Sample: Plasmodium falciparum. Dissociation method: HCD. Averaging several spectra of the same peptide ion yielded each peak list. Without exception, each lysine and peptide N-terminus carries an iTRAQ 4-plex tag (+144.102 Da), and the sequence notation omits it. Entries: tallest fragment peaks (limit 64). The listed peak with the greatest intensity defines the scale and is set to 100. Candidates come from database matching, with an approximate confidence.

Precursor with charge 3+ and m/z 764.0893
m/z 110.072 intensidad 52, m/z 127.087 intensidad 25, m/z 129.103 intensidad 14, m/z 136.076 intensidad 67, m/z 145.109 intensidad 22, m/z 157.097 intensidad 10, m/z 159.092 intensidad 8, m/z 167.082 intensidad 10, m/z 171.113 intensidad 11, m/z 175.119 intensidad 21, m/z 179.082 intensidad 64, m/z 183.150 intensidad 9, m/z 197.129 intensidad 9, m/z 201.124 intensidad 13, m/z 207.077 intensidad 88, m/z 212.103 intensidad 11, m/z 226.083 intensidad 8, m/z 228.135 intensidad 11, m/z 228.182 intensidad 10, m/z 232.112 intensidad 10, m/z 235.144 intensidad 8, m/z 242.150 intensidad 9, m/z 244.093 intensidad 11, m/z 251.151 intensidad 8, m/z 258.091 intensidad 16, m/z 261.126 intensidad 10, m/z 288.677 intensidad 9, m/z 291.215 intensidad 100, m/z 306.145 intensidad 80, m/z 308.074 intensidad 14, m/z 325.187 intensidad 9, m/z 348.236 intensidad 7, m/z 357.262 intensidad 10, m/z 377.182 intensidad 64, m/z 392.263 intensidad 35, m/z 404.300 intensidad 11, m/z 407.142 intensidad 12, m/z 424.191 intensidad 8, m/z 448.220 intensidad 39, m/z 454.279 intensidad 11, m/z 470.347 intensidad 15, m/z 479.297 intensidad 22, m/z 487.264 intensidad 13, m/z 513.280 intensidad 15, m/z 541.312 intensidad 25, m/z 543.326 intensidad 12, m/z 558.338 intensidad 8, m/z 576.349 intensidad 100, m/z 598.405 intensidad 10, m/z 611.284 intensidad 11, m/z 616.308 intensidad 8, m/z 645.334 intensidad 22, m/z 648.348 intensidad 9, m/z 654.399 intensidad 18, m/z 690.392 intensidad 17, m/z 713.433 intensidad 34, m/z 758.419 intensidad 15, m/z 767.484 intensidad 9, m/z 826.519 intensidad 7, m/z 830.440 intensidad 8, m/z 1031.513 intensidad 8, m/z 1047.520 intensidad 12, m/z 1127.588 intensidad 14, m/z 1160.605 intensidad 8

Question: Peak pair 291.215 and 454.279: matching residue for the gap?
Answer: The two peaks differ by 163.064; this matches tyrosine (Y), residue mass 163.063.

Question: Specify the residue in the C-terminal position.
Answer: Lysine (K)

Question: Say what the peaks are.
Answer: 291.215 -> y(1)+ +K, 454.279 -> y(2)+ +Y, 541.312 -> y(3)+ +S, 654.399 -> y(4)+ +I, 767.484 -> y(5)+ +L, 487.264 -> b(3)+ +LND, 616.308 -> b(4)+ +E, 830.440 -> b(6)+ +TL, 1031.513 -> b(8)+ +NS, 758.419 -> parent-NH3+++, 110.072 -> H immonium, 136.076 -> Y immonium, 145.109 -> tag ion

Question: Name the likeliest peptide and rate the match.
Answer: LNDETLNSILEHLISYK [0.99]

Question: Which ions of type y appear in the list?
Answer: y1, y2, y3, y4 and y5.

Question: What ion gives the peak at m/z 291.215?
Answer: You are looking at y(1)+ at m/z 291.215, which corresponds to the last residue (K), charge 1+.

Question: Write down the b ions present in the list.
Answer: b3, b4, b6 and b8.